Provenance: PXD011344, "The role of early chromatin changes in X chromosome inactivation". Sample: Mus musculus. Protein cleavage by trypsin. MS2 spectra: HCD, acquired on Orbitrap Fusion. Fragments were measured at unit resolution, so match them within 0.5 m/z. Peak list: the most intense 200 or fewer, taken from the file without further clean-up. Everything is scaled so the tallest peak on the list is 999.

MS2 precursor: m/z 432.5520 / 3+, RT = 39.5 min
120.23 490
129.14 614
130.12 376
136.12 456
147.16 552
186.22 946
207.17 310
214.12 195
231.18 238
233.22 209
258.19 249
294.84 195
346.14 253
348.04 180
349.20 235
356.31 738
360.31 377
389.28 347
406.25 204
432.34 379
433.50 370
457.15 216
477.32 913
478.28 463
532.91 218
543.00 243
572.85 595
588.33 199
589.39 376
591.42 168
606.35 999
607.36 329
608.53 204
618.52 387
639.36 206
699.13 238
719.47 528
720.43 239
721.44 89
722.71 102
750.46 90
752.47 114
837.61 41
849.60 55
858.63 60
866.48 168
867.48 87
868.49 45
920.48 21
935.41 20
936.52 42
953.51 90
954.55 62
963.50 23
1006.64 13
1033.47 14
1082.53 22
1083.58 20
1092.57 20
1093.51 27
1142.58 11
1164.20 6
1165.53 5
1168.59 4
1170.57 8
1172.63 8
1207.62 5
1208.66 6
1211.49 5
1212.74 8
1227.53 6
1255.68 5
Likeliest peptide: NVESFLEACRK
Est. probability: 99%
Mods: none; Molecular formula: C55H90N16O18S; Explained intensity: 50%; Bonds covered: 9 of 10; Measured neutral mass: 1294.634 Da
Peak annotations: 606.35 [y5], 186.22 [a2], 477.32 [y4], 129.14 [y1-H2O], 147.16 [y1], 719.47 [y6], 120.23 [imm. F], 360.31 [y6^2], 607.36 [y5+i], 346.14 [b6^2], 720.43 [y6+i], 532.91 [y9-H2O^2], 406.25 [y3], 588.33 [y5-H2O], 214.12 [b2], 294.84 [y5-H2O^2], 591.42 [y10^2], 866.48 [y7], 953.51 [y8], 867.48 [y7+i], 954.55 [y8+i], 849.60 [y7-NH3], 936.52 [y8-NH3], 1082.53 [y9]